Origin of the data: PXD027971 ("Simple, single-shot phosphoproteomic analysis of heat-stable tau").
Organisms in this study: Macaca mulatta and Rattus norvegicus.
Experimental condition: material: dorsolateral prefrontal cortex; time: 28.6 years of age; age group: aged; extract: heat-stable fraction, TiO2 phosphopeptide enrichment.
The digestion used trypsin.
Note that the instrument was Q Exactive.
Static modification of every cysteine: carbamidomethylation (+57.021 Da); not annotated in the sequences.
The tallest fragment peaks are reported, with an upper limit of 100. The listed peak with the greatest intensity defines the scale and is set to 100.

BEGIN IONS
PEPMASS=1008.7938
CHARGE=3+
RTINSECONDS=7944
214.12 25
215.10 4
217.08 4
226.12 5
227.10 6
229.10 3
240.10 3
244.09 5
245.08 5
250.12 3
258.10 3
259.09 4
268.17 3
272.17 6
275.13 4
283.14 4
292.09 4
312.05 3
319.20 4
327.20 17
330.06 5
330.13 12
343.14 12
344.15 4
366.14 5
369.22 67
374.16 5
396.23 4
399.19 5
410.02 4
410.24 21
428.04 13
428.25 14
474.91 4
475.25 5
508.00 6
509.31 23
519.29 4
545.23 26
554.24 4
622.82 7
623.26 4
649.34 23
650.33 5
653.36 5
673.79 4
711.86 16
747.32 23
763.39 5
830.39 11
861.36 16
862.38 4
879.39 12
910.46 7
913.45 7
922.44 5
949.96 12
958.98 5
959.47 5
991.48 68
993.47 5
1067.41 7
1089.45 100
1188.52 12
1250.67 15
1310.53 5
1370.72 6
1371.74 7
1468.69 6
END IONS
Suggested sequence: NVLTVGSVSSEELDENYVPMNPNS[+79.9663]PPR, fairly high
PTMs: phosphorylation on S24 | Mass error: +0.4 ppm | Backbone bonds with an ion: 9 of 26 | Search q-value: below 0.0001 | Observed mass: 3023.360 Da | Stretches of unproven order: N1-V2, V5-Y17, P19-M20, P22-S24, P26-R27
Interpreted peaks:
- 272.17: y2
- 369.22: y3
- 747.32: y6
- 374.16: y6++
- 861.36: y7
- 1089.45: y9
- 545.23: y9++
- 1188.52: y10
- 214.12: b2
- 327.20: b3
- 428.25: b4
- 649.34: y6-H3PO4
- 763.39: y7-H3PO4
- 991.48: y9-H3PO4
- 410.24: b4-H2O
- 509.31: b5-H2O
- 653.36: b7-H2O
- 217.08: int(SE)
- 229.10: int(PM)
- 244.09: int(EN)
- 245.08: int(DE)
- 259.09: int(EE)
- 343.14: int(PMN)